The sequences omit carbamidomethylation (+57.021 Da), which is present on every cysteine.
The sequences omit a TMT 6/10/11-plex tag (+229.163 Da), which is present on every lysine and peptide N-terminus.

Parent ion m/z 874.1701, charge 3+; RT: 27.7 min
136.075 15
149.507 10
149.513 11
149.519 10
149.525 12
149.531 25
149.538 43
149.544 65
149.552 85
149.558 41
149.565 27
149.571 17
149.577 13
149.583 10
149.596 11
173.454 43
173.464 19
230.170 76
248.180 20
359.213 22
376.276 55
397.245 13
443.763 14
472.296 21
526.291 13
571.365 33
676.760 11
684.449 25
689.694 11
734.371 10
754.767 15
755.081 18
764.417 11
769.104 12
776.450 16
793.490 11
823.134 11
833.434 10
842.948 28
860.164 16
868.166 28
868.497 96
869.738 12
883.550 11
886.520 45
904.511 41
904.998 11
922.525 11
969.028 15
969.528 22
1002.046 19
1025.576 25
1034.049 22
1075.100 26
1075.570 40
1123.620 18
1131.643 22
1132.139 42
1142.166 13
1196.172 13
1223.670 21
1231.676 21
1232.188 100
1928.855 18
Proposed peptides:
#1 ELVLQAAKEEEENFRK (confident)
Modified residues: only the fixed ones; Elemental formula: C108[13C]12H197N26[15N]3O35; Calculated monoisotopic mass: 2619.4841 Da; Precursor mass error: +1.7 ppm; Bond coverage: 10 of 15; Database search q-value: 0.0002; Protein: Meiosis-specific nuclear structural protein 1 (MNS1, Q8NEH6); Order not shown by the fragments: A7-E10, N13-R15
Fragment annotation: 868.497 is parent-NH3^3, 230.170 is intact tag, 376.276 is y1, 1132.139 is y15^2 iso1, 571.365 is b3, 868.166 is parent-H2O^3, 1075.100 is y14^2, 1025.576 is y13^2, 684.449 is b4, 359.213 is b1, 1131.643 is y15^2, 969.528 is y12^2 iso1, 472.296 is b2, 754.767 is y15^3, 969.028 is y12^2, 526.291 is y6^2, 397.245 is y4^2, 922.525 is y5, 904.998 is y11^2, 883.550 is b6, 793.490 is y4
Probable second peptide in the scan: MTANSVLEPGNSEVSLVCEK/3 at m/z 874.79, with 734.371 is b5, 764.417 is y4, 833.434 is b6, 1075.570 is b8

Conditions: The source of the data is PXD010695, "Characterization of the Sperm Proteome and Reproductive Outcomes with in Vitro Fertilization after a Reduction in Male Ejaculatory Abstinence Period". The origin of the sample is Homo sapiens. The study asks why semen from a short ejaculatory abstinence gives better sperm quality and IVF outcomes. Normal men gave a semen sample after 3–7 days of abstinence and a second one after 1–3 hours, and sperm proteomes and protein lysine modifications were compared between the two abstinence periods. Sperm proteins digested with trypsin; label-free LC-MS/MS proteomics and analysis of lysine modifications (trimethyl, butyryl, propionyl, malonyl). Sample conditions: material: sperm from semen; clinical group: normal. Enzyme used for proteolysis: trypsin. Instrument: Orbitrap Fusion, HCD.